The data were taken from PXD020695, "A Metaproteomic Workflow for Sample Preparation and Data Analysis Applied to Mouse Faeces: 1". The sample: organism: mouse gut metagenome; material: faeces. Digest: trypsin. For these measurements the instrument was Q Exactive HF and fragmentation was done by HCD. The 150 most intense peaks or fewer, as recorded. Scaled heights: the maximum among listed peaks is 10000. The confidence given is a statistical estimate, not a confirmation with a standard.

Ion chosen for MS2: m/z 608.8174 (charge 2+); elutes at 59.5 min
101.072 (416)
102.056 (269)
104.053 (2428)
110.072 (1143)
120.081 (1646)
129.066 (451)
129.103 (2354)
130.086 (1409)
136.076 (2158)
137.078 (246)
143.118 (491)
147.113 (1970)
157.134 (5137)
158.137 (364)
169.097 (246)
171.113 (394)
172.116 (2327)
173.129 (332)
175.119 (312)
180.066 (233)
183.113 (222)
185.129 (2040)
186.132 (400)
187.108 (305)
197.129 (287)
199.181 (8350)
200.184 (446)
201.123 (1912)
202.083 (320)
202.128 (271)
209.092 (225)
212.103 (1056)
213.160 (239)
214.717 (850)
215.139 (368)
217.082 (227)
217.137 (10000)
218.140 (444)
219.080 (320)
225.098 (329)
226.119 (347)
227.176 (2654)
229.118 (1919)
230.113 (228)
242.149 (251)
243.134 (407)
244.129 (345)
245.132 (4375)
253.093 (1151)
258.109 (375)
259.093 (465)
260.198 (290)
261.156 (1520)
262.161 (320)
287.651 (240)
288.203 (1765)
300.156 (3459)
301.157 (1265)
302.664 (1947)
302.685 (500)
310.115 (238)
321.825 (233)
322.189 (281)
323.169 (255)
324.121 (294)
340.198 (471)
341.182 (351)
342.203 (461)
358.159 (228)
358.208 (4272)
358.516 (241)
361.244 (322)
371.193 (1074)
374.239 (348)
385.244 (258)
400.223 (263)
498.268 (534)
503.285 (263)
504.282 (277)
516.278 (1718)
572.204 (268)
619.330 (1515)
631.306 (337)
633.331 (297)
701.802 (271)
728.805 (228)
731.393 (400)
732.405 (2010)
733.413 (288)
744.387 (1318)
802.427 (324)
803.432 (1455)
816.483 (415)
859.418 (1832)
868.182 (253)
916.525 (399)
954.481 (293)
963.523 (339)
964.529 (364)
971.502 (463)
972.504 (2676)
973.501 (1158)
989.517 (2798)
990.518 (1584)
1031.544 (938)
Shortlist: {"MLIDLDGTPNK": 0.99}
Modified residues: none
Formula: C52H89N13O18S
Precursor mass error: +2.7 ppm
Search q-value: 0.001
Neutral mass: 1215.620 Da
Order not shown by the fragments: M1-L2, I3-D4, G7-T8
Assignments:
147.113	y1
261.156	y2
358.208	y3
516.278	y5
631.306	y6
744.387	y7
972.504	y9
245.132	b2
859.418	b8
129.103	y1-18
130.086	y1-17
244.129	y2-17
340.198	y3-18
341.182	y3-17
498.268	y5-18
954.481	y9-18
217.137	a2
342.203	LID internal
104.053	imm. M
218.140	a2 13C
262.161	y2 13C
973.501	y9 13C